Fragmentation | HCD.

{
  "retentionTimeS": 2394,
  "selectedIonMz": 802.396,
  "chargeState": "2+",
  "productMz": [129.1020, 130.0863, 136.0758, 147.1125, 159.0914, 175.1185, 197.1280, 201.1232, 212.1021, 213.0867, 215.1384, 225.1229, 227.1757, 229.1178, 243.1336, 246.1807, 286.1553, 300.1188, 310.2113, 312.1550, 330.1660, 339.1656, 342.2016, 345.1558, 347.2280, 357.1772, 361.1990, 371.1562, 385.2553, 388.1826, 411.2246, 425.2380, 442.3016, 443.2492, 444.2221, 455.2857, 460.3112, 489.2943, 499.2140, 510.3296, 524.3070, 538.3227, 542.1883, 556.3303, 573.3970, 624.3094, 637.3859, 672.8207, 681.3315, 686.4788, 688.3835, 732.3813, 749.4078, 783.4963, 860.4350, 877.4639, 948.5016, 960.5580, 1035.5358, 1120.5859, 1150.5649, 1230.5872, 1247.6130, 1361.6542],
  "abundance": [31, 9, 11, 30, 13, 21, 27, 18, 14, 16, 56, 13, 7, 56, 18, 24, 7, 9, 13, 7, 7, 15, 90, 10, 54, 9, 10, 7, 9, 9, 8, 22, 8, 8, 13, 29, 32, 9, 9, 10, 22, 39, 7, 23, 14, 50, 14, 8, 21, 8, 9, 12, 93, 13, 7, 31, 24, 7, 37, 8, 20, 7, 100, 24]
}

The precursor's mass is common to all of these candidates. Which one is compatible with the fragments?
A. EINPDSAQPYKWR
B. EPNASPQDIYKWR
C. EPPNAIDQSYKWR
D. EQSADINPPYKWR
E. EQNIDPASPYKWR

A. Ion matches (b and y): 14 for A, 4 for B, 3 for C, 4 for D and 4 for E.

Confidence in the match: firm, 99%
Fragment matches: Y immonium 136.08 | W immonium 159.09 | y1 175.12 | int NP 212.10 | int PD 213.09 | a2 215.14 | b2-H2O 225.12 | b2 243.13 | int PDS 300.12 | b3-H2O 339.17 | b3 357.18 | y2 361.20 | int PDSA 371.16 | y3 489.29 | int PDSAQ 499.21 | y10++ 624.31 | y11-NH3++ 672.82 | y11++ 681.33 | y5-NH3 732.38 | y5 749.41 | y6-NH3 860.44 | y6 877.46 | y7 948.50 | y8 1035.54 | y9 1150.56 | y10-NH3 1230.59 | y10 1247.61 | y11 1361.65